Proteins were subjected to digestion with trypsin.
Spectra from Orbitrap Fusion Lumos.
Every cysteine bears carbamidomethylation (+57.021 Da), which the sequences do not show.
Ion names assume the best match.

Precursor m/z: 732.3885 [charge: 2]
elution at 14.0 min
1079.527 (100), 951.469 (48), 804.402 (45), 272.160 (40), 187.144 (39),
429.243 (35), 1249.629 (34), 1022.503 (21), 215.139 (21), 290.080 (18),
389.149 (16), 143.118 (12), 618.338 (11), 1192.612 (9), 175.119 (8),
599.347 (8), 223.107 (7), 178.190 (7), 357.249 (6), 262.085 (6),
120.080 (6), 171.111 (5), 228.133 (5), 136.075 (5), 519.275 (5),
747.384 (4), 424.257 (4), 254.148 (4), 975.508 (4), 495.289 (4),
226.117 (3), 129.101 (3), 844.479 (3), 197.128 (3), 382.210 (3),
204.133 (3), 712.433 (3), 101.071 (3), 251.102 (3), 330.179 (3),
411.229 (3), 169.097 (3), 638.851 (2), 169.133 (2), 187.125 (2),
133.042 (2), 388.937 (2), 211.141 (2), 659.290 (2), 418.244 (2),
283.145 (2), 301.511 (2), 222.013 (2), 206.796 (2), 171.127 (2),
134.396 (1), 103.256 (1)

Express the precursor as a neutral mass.
The calculation (m/z − 1.00728) × 2 returns 1462.762 Da.

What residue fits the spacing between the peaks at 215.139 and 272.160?
gap=57.021; residue=glycine (G); residue mass=57.021

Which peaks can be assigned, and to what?
175.119,y1
519.275,y4
618.338,y5
747.384,y6
804.402,y7
951.469,y8
1022.503,y9
1079.527,y10
1192.612,y11
1249.629,y12
215.139,b2
272.160,b3
197.128,b2-H2O
254.148,b3-H2O
424.257,b5-H2O
495.289,b6-H2O
187.144,a2
143.118,internal LG-CO
171.111,internal LG
228.133,internal GIG
389.149,internal EVC
120.080,imm(F)
133.042,imm(C(cam))

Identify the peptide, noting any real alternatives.
#1 TLGIGAFGEVCLAR (confidence 0.99)

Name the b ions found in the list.
b2 and b3.

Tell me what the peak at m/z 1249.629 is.
It is y12 at m/z 1249.629: the last 12 residues (GIGAFGEVCLAR), charge 1+.

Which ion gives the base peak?
Peak at m/z 1079.527, assigned y10: the last 10 residues (GAFGEVCLAR), charge 1+.

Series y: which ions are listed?
y1, y4, y5, y6, y7, y8, y9, y10, y11 and y12.